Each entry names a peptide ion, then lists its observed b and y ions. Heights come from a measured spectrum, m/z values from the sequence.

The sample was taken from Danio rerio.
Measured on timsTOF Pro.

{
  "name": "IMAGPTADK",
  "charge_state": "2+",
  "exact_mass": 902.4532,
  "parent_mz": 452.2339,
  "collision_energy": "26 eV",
  "mz": [316.169,333.177,373.190,434.225,531.277,571.291,588.299,642.328,659.336,790.376],
  "int": [59,41,32,51,87,71,43,19,100,63],
  "ion": ["b3","y3","b4","y4","y5","b6","y6","b7","y7","y8"]
}

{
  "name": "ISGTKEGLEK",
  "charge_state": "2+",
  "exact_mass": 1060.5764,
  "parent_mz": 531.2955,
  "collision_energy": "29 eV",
  "mz": [201.123,258.145,276.155,359.193,389.239,446.261,487.287,575.304,616.330,673.352,703.398,786.436,804.446,861.468,915.478,948.500],
  "int": [18,17,16,30,12,42,29,100,8,40,32,9,16,50,18,77],
  "ion": ["b2","b3","y2","b4","y3","y4","b5","y5","b6","b7","y6","b8","y7","y8","b9","y9"]
}

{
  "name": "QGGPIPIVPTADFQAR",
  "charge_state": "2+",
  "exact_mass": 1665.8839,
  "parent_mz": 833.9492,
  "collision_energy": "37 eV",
  "mz": [340.162,374.215,453.246,521.283,550.298,636.310,663.382,707.347,762.451,808.395,905.448,960.551,1004.516,1031.588,1117.600,1214.653],
  "int": [35,14,100,19,20,6,19,4,33,12,40,3,26,3,9,44],
  "ion": ["b4","y3","b5","y4","b6","y5","b7","y6","b8","y7","y8","b10","y9","b11","y10","y11"]
}

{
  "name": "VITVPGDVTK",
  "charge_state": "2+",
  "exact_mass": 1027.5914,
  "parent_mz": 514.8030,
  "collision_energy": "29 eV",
  "mz": [248.160,314.207,347.229,413.276,462.256,519.277,616.330,715.398,816.446,929.530],
  "int": [10,12,9,8,7,9,100,10,33,14],
  "ion": ["y2","b3","y3","b4","y4","y5","y6","y7","y8","y9"]
}

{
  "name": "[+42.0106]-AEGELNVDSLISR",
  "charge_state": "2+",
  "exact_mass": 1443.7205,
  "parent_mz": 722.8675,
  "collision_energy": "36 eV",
  "mz": [262.151,300.119,375.235,429.162,488.319,542.246,575.351,656.289,690.378,755.357,789.446,903.489,1016.573,1202.638],
  "int": [46,39,71,81,42,28,25,11,100,86,55,53,73,15],
  "ion": ["y2","b3","y3","b4","y4","b5","y5","b6","y6","b7","y7","y8","y9","y11"]
}

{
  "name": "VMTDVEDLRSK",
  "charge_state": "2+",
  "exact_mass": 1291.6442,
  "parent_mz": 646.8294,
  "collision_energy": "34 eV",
  "mz": [231.116,234.145,332.164,390.246,447.191,503.330,546.259,618.357,675.302,747.400,790.329,846.468,961.495,1059.514,1062.543,1146.546,1193.583],
  "int": [6,3,14,15,30,69,7,53,3,100,4,60,21,4,58,2,5],
  "ion": ["b2","y2","b3","y3","b4","y4","b5","y5","b6","y6","b7","y7","y8","b9","y9","b10","y10"]
}

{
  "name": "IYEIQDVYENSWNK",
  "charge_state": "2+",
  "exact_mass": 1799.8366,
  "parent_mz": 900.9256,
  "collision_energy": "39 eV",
  "mz": [406.197,447.235,519.281,534.267,648.310,762.367,777.353,940.416,1154.511],
  "int": [45,35,100,16,65,16,65,96,33],
  "ion": ["b3","y3","b4","y4","y5","b6","y6","y7","y9"]
}

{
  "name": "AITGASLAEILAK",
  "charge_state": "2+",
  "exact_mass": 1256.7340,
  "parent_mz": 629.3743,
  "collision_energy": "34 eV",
  "mz": [331.234,573.361,644.398,757.482,844.514,915.551,972.572],
  "int": [100,83,90,85,23,19,38],
  "ion": ["y3","y5","y6","y7","y8","y9","y10"]
}

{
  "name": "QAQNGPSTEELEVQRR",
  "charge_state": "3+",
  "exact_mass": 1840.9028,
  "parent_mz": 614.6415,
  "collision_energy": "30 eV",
  "mz": [328.162,459.279,465.262,529.783,558.347,580.307,623.823,672.349,700.860,757.882,821.911,1042.444],
  "int": [69,24,100,67,62,69,85,67,91,85,95,33],
  "ion": ["b3","y3","y7++","y8++","y4","y9++","y10++","y11++","y12++","y13++","y14++","b10"]
}

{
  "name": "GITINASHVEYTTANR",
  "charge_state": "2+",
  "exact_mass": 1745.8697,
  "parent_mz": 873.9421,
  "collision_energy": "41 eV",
  "mz": [272.160,289.162,360.199,385.245,461.247,499.287,562.294,570.325,657.357,725.358,794.416,854.400,893.484,953.469,1022.527,1090.528,1177.560,1185.590,1248.597,1286.638,1362.640,1387.685],
  "int": [43,47,21,36,60,64,60,78,25,63,48,88,48,100,28,82,32,24,8,12,16,9],
  "ion": ["b3","y2","y3","b4","y4","b5","y5","b6","b7","y6","b8","y7","b9","y8","b10","y9","y10","b11","y11","b12","y12","b13"]
}

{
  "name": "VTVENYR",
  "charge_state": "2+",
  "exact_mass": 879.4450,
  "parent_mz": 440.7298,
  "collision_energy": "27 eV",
  "mz": [201.123,338.182,429.234,452.225,543.277,581.268,680.336,781.384],
  "int": [28,21,29,21,12,53,100,37],
  "ion": ["b2","y2","b4","y3","b5","y4","y5","y6"]
}

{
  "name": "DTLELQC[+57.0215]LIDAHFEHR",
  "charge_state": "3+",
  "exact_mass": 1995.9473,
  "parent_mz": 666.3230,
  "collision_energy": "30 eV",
  "mz": [217.082,312.178,330.166,363.178,398.696,441.220,456.210,459.209,512.752,569.294,572.293,588.289,649.309,705.340,713.338,725.348,769.880,796.385,834.402,890.944,911.412,1024.496,1297.611],
  "int": [14,10,60,66,69,9,47,58,66,64,29,33,29,100,44,12,47,23,58,79,37,10,10],
  "ion": ["b2","y2","b3","y5++","y6++","y3","y7++","b4","y8++","y9++","b5","y4","y10++","b12++","y11++","y5","y12++","y6","y13++","y14++","y7","y8","y10"]
}

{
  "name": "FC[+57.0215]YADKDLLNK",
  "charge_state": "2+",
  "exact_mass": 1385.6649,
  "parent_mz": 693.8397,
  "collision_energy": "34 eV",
  "mz": [261.156,308.106,374.240,471.170,487.324,542.207,602.351,657.234,730.446,785.329,845.473,900.356,916.510,1013.440,1079.573,1126.524,1240.567],
  "int": [56,100,63,26,51,57,84,43,45,38,51,13,61,51,38,10,46],
  "ion": ["y2","b2","y3","b3","y4","b4","y5","b5","y6","b6","y7","b7","y8","b8","y9","b9","b10"]
}